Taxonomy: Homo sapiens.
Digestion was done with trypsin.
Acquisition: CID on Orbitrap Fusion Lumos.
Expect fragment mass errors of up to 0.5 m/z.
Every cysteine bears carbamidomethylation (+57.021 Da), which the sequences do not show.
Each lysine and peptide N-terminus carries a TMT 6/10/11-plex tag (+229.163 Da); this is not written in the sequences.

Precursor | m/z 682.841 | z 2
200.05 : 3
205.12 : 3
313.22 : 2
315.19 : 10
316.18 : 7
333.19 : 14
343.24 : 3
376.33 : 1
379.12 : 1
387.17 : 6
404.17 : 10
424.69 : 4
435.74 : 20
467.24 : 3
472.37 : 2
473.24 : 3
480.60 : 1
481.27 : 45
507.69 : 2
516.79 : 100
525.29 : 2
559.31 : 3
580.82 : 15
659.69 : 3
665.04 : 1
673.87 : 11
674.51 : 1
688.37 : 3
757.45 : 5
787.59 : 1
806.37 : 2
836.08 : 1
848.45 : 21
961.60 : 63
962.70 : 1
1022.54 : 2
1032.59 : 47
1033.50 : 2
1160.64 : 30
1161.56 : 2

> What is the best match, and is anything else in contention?
ISEECIAQW, secure, 99%

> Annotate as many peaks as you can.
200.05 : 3 ?
205.12 : 3 y1
313.22 : 2 ?
315.19 : 10 y2-H2O or a1
316.18 : 7 ?
333.19 : 14 y2
343.24 : 3 b1
376.33 : 1 ?
379.12 : 1 ?
387.17 : 6 y3-NH3
404.17 : 10 y3
424.69 : 4 ?
435.74 : 20 ?
467.24 : 3 ?
472.37 : 2 ?
473.24 : 3 ?
480.60 : 1 ?
481.27 : 45 ?
507.69 : 2 ?
516.79 : 100 ?
525.29 : 2 ?
559.31 : 3 b3
580.82 : 15 ?
659.69 : 3 ?
665.04 : 1 ?
673.87 : 11 prec-H2O 2+
674.51 : 1 ?
688.37 : 3 b4
757.45 : 5 ?
787.59 : 1 ?
806.37 : 2 ?
836.08 : 1 ?
848.45 : 21 b5
961.60 : 63 b6
962.70 : 1 b6 iso1
1022.54 : 2 y8
1032.59 : 47 b7
1033.50 : 2 b7 iso1
1160.64 : 30 b8
1161.56 : 2 b8 iso1

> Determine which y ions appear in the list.
y1, y2, y3 and y8.